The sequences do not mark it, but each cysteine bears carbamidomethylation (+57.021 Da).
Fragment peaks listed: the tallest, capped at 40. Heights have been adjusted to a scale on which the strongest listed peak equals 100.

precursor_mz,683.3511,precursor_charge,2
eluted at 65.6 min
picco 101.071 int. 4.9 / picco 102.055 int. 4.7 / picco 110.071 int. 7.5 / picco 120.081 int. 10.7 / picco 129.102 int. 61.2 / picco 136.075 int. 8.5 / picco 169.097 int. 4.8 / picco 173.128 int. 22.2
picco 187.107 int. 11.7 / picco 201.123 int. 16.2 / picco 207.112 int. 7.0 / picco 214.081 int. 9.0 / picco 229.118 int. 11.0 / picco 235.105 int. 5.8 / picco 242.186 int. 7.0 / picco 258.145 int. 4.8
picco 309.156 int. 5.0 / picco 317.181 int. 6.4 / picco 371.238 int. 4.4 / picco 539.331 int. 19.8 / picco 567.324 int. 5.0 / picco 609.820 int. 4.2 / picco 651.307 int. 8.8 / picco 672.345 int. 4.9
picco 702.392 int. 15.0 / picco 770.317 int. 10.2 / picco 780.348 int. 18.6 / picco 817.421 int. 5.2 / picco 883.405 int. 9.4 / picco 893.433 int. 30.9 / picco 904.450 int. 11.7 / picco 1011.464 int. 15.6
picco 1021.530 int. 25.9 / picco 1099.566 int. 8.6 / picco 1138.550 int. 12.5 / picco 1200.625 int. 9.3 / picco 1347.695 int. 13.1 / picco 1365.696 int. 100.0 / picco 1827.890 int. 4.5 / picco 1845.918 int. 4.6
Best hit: GSSLKIEERAEF (high, 90%)
Molecular formula: C59H96N16O21; Protein: Caldesmon 1 (Cald1, E9QA15)
Peak labels:
picco 101.071 int. 4.9 [?] / picco 102.055 int. 4.7 [immonium E] / picco 110.071 int. 7.5 [?] / picco 120.081 int. 10.7 [immonium F] / picco 129.102 int. 61.2 [?] / picco 136.075 int. 8.5 [?] / picco 169.097 int. 4.8 [?] / picco 173.128 int. 22.2 [?]
picco 187.107 int. 11.7 [?] / picco 201.123 int. 16.2 [?] / picco 207.112 int. 7.0 [?] / picco 214.081 int. 9.0 [b(3)-H2O] / picco 229.118 int. 11.0 [?] / picco 235.105 int. 5.8 [?] / picco 242.186 int. 7.0 [?] / picco 258.145 int. 4.8 [?]
picco 309.156 int. 5.0 [?] / picco 317.181 int. 6.4 [?] / picco 371.238 int. 4.4 [?] / picco 539.331 int. 19.8 [?] / picco 567.324 int. 5.0 [?] / picco 609.820 int. 4.2 [?] / picco 651.307 int. 8.8 [y(5)] / picco 672.345 int. 4.9 [?]
picco 702.392 int. 15.0 [?] / picco 770.317 int. 10.2 [?] / picco 780.348 int. 18.6 [y(6)] / picco 817.421 int. 5.2 [?] / picco 883.405 int. 9.4 [?] / picco 893.433 int. 30.9 [y(7)] / picco 904.450 int. 11.7 [?] / picco 1011.464 int. 15.6 [?]
picco 1021.530 int. 25.9 [y(8)] / picco 1099.566 int. 8.6 [?] / picco 1138.550 int. 12.5 [?] / picco 1200.625 int. 9.3 [b(11)] / picco 1347.695 int. 13.1 [?] / picco 1365.696 int. 100.0 [precursor] / picco 1827.890 int. 4.5 [?] / picco 1845.918 int. 4.6 [?]
Looks chimeric with: VESFSDYPPLGR, charge 2, m/z 683.83; its peaks: b(2) 229.12, y(5) 539.33, y(6) 702.39, y(7) 817.42, y(8) 904.45, y(10) 1138.55

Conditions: Organism: Mus musculus. The analysis was done without digesting the sample with a protease. What were the spectra measured on? Q Exactive.